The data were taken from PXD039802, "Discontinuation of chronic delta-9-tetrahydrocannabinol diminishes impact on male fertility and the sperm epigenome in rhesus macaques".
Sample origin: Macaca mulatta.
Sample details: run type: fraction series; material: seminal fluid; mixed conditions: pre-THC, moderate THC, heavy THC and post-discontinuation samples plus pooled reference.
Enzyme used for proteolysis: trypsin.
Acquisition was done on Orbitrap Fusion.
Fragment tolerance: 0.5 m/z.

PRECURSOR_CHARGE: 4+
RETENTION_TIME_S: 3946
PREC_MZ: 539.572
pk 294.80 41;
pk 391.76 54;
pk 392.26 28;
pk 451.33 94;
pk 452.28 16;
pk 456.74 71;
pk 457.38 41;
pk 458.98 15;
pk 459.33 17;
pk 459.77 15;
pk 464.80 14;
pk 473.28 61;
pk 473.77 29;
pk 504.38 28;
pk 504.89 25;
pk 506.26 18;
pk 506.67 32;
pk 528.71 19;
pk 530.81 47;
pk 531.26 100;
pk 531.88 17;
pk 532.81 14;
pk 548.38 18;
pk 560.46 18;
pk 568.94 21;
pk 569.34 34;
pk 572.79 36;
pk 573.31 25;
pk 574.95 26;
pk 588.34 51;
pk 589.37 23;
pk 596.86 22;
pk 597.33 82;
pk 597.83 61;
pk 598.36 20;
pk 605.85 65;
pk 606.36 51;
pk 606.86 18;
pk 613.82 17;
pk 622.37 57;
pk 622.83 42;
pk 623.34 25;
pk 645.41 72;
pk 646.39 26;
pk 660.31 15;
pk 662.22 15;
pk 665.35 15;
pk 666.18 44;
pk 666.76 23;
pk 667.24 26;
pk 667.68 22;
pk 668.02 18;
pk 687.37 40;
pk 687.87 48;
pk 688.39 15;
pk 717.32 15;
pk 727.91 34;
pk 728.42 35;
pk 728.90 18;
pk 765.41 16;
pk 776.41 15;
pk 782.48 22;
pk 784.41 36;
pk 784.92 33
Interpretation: (tmtpro)-LLNHYQAVPNLHK(tmtpro)
Reliability: 99%
Lower-ranked matches: nothing close
Mods: a TMTpro tag on the N-terminus and a TMTpro tag on K13 | Elemental formula: C87[13C]14H161N23[15N]4O24 | Calculated mass: 2154.2559 Da | Order not fixed by the main ion series: L1-L2, Q6-A7, P9-N10
Fragment ions:
b2: 531.26
y1: 451.33
b3: 645.41
y8^2: 605.85
b5^2: 473.28
b8^2: 622.37
b4^2: 391.76
y2: 588.34
y9^2: 687.87
b11^2: 784.41
b7^2: 572.79
b10^2: 727.91
y6^2: 506.67
b3+i: 646.39
y2+i: 589.37
b4: 782.48
b4-NH3: 765.41
y1+i: 452.28